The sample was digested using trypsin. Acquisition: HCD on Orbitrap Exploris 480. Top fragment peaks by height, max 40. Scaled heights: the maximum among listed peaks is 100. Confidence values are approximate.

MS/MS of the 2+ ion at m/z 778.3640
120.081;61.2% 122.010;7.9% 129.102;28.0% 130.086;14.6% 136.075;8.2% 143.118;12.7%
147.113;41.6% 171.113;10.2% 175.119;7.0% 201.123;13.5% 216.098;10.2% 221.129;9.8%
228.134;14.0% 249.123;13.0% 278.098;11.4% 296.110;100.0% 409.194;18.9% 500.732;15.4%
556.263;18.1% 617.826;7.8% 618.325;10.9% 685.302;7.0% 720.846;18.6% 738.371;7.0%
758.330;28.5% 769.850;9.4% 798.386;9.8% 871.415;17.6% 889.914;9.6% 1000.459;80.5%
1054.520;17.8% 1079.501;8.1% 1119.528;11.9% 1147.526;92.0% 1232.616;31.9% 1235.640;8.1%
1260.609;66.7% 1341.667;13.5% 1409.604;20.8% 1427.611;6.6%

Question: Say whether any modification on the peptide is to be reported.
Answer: Yes, methylthio (MMTS) blocking on C11.

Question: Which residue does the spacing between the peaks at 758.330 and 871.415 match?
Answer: It works out to 113.085, which fits leucine or isoleucine (L/I) (residue mass 113.084).

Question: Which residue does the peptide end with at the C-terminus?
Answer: Lysine (K).

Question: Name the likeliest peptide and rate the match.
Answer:
  DIEREDIEFIC[+45.9877]K (confidence 0.99)

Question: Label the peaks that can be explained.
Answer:
  120.081 imm. F
  129.102 y1-H2O+
  130.086 y1-NH3+
  147.113 y1+
  201.123 a2+
  278.098 y2-H2O+
  296.110 y2+
  409.194 y3+
  500.732 b8++
  556.263 y4+
  685.302 y5+
  720.846 y11++
  758.330 b6+
  769.850 parent-NH3++
  798.386 y6+
  871.415 b7+
  1000.459 b8+
  1119.528 a9+
  1147.526 b9+
  1232.616 a10+
  1260.609 b10+
  1409.604 b11+

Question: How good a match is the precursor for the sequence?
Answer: theoretical_mz=778.3602; error=+4.9 ppm.

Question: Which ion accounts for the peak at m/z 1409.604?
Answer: m/z 1409.604 is b11+: the first 11 residues (DIEREDIEFIC), charge 1+.

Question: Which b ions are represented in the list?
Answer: b6, b7, b8, b9, b10 and b11.